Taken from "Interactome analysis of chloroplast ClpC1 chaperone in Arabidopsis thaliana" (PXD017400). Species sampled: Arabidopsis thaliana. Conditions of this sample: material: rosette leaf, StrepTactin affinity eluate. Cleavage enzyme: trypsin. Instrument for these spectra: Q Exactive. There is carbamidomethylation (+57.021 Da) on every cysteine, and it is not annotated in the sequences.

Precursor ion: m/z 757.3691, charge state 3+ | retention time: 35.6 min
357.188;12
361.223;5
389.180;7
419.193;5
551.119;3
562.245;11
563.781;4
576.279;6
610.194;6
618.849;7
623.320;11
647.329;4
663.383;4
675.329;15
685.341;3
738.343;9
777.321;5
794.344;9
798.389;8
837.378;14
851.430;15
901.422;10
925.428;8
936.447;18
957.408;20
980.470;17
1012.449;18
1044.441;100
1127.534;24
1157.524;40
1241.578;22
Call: HYNFLPEKNFEIDFDSVR
Match confidence: 0.99
Theoretical neutral mass: 2269.0804 Da
Error: +2.2 ppm
Intensity explained: 35%
Bonds covered: 10 of 17
Neutral mass: 2269.085 Da
Fragment annotation:
y3 +SVR	361.223
y5 +FD	623.320
y6 +D	738.343
y7 +I	851.430
y8 +E	980.470
y9 +F	1127.534
y10 +N	1241.578
y11^2 +K	685.341
y13^2 +PE	798.389
b4	562.245
b5 +L	675.329
b7 +PE	901.422
a5	647.329